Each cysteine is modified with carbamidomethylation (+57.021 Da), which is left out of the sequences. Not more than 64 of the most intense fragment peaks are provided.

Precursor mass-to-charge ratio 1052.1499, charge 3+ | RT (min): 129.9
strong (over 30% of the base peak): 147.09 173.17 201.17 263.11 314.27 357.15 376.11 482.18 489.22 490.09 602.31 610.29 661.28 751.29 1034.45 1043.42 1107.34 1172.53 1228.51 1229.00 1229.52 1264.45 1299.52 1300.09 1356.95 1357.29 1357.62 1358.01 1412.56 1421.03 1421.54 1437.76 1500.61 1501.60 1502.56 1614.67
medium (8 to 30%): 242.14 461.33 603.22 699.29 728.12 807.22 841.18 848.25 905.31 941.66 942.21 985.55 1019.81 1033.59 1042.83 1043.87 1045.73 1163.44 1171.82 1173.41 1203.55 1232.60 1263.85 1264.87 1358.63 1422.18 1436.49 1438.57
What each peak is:
* 147.09 = y1
* 173.17 = a2
* 201.17 = b2
* 314.27 = b3
* 602.31 = y10 2+
* 661.28 = y5
* 699.29 = b7
* 905.31 = y7 or y23 3+
* 941.66 = b9
* 1043.42 = y17 2+
* 1107.34 = y18 2+
* 1163.44 = y19-H2O 2+ or y19-NH3 2+
* 1171.82 = y19 2+
* 1203.55 = y10
* 1228.51 = y20 2+
* 1264.45 = y21 2+
* 1299.52 = y22 2+
* 1357.29 = y23 2+
* 1421.54 = y24 2+
Candidate sequences:
1) SLLQDAAIEEVEM[Oxidation]EDFDANIEDQKEEK [0.99]
Monoisotopic mass: 3153.4184 Da; Precursor mass error: +3.0 ppm; Taxon: Mus musculus; Stretches of unproven order: S1-L2, V11-D17, A18-D22, Q23-E26

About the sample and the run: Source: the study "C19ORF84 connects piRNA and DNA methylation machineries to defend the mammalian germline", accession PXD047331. The specimen is from Mus musculus. Proteins were cut into peptides with trypsin. Setup: Orbitrap Fusion Lumos, HCD. The fragment scans are low resolution (about ±0.5 m/z).